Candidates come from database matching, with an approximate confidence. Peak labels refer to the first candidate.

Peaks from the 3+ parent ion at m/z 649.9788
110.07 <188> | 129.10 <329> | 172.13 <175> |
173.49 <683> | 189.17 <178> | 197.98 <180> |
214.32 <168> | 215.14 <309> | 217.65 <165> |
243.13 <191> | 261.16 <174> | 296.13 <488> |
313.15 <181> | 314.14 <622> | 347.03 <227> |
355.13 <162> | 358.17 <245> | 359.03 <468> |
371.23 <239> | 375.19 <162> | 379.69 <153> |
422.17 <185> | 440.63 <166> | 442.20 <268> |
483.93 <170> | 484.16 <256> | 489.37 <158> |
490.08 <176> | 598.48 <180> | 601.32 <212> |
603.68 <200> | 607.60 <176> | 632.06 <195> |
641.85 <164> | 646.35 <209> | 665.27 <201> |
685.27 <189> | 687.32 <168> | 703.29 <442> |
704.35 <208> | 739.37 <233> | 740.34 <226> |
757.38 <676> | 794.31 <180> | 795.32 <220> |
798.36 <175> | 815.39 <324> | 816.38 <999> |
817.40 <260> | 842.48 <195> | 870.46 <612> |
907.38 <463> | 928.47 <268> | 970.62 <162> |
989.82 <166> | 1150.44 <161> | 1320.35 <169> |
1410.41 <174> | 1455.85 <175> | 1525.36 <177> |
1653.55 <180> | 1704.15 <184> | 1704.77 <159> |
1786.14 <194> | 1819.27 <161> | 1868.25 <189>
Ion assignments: no ion series assigned
Best hit: no reliable match
Neutral mass: 1946.915 Da

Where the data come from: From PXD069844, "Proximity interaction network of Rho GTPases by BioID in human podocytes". Sample: Homo sapiens. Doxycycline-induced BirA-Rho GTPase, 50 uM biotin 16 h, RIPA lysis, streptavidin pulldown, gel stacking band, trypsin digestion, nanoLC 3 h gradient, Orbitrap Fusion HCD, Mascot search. Sample details: material: immortalized podocytes, streptavidin pulldown; treatment: BioID bait Cdc42; genotype: nucleotide-free mutant. Proteolysis: trypsin. The instrument in this experiment was Orbitrap Fusion.